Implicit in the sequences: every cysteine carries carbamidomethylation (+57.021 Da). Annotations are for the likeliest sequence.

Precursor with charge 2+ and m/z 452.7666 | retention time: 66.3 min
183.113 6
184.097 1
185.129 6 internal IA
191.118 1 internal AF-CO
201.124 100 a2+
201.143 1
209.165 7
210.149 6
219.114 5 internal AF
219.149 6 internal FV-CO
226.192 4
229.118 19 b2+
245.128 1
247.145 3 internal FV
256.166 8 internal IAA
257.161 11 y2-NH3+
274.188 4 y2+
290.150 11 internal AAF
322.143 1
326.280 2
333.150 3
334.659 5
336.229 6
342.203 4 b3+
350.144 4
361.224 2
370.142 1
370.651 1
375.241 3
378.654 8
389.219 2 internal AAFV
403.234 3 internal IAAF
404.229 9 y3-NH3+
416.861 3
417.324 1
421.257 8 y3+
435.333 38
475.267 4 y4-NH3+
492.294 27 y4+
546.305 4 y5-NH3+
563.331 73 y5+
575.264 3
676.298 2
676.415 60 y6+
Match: DIIAAFVR
Estimated probability: 99%
Elemental formula: C42H69N11O11 | Theoretical neutral mass: 903.5178 Da | Precursor mass error: +0.9 ppm | Backbone bonds with an ion: 5 of 7 | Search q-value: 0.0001

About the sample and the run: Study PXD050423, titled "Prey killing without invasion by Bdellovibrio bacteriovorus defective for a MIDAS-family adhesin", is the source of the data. Sample details: organism: Escherichia coli prey with Bdellovibrio bacteriovorus predator; strain: B. bacteriovorus HD100 Δbd0875 on E. coli S17-1; material: empty bdelloplasts enriched by Percoll gradient; genotype: predator deletion of bd0875 (MIDAS adhesin). The proteins underwent trypsin digestion. The instrument in this experiment was Q Exactive; ions were fragmented by HCD.